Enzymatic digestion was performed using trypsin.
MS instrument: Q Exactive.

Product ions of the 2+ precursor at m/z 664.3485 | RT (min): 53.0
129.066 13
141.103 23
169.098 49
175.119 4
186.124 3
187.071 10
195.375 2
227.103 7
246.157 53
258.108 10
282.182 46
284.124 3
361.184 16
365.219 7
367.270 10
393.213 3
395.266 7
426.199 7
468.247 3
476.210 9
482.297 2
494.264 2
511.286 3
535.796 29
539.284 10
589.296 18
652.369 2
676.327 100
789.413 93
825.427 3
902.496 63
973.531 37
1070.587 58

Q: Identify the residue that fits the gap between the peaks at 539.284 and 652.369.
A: A gap of 113.085 fits leucine or isoleucine (L/I), residue mass 113.084.

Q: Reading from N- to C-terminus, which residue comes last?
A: Residue: arginine (R).

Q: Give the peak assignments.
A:
  175.12 y1 +R
  246.16 y2 +A
  361.18 y3 +D
  476.21 y4 +D
  589.30 y5 +L
  676.33 y6 +S
  789.41 y7 +L
  902.50 y8 +L
  973.53 y9 +A
  1070.59 y10 +P
  535.80 y10²⁺
  129.07 b2 +AG
  258.11 b3 +E
  426.20 b5 +PA
  539.28 b6 +L
  652.37 b7 +L
  511.29 a6
  141.10 internal PA-CO
  169.10 internal PA
  187.07 internal GE
  227.10 internal EP
  282.18 internal PAL
  284.12 internal GEP
  395.27 internal PALL
  482.30 internal PALLS

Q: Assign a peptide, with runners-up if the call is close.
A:
1. AGEPALLSLDDAR [99%]

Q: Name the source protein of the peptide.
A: Dcp, peptidyl-dipeptidase Dcp (dcp, Q578Z9), residues 457 to 469.

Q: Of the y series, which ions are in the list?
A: y1, y2, y3, y4, y5, y6, y7, y8, y9 and y10.

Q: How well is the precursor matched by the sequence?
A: Computed m/z 664.3462, giving +3.4 ppm error.